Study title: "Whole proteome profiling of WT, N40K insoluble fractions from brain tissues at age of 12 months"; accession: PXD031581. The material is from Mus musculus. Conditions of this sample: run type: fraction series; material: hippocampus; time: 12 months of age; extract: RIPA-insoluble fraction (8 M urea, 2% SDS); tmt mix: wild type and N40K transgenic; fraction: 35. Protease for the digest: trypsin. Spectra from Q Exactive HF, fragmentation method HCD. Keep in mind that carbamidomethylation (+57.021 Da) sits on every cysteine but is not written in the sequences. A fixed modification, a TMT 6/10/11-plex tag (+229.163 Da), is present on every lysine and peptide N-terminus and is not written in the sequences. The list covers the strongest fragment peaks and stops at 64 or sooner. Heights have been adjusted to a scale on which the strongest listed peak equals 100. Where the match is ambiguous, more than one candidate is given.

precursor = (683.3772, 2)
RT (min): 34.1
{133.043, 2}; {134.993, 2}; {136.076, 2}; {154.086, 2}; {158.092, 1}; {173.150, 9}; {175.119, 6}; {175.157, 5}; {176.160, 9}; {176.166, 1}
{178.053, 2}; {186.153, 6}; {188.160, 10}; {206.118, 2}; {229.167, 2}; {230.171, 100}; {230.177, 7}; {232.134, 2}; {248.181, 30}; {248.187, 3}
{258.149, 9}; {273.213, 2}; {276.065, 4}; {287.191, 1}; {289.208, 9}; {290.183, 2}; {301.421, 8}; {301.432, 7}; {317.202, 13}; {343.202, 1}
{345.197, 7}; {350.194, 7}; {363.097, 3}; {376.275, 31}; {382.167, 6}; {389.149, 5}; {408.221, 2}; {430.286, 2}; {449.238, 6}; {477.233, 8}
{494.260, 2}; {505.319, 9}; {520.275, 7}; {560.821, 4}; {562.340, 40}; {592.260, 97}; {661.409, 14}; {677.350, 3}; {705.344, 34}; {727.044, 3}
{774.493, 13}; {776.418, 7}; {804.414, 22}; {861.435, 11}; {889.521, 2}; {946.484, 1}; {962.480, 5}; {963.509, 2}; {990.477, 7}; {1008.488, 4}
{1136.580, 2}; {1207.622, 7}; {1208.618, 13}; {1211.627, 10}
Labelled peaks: 376.275 y1 +K, 505.319 y2 +E, 562.340 y3 +G, 661.409 y4 +V, 774.493 y5 +L, 889.521 y6 +D, 317.202 b1 +S, 477.233 b2 +C, 592.260 b3 +D, 705.344 b4 +L, 804.414 b5 +V, 861.435 b6 +G, 990.477 b7 +E, 289.208 a1, 449.238 a2, 677.350 a4, 776.418 a5, 962.480 a7, 276.065 int(CD), 389.149 int(CDL), 133.043 Imm-C(cam), 230.171 whole tag
Match: SCDLVGEK (confident)
Modified residues: only the fixed ones; Molecular formula: C52[13C]8H102N12[15N]2O19S; Calculated mass: 1364.7375 Da; Precursor mass error: +1.7 ppm; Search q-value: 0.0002; Protein match: Cation-dependent mannose-6-phosphate receptor (M6pr, P24668); Location: 32-39; Protein's organism: Mus musculus; Neutral mass: 1364.740 Da